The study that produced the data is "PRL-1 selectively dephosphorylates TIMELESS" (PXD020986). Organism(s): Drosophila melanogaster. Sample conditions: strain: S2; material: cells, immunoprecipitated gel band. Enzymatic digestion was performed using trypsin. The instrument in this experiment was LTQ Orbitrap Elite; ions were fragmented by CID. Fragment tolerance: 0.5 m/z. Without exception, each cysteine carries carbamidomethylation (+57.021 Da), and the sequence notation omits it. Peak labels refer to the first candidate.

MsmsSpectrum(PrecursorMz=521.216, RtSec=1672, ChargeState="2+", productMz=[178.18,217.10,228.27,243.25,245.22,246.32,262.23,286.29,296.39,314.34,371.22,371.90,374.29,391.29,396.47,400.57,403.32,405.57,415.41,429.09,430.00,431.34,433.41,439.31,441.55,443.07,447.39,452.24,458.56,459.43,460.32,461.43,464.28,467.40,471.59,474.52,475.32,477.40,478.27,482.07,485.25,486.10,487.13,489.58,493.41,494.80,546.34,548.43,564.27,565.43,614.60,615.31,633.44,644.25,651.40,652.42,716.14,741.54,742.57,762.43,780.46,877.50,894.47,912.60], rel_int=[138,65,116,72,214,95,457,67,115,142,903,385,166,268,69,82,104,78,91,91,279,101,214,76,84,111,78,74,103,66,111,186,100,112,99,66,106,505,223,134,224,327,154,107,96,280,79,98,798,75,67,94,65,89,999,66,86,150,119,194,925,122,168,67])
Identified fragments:
* 243.25 = y2
* 245.22 = b2-NH3
* 262.23 = b2
* 314.34 = y3
* 374.29 = b3-NH3
* 391.29 = b3
* 460.32 = b4-H2O
* 477.40 = y4
* 546.34 = y5-H2O
* 564.27 = y5
* 633.44 = y6-H2O
* 651.40 = y6
* 652.42 = y6 M+1
* 762.43 = y7-H2O
* 780.46 = y7
* 894.47 = y8
Top candidate: FNESSYASH (confidence 99%)
Mods: none
Chemical formula: C45H60N12O17
Calculated monoisotopic mass: 1040.4199 Da
Matched intensity: 44%
Bond coverage: 7 of 8
Protein match: Protein timeless (tim, P49021)
Position in protein: 451-459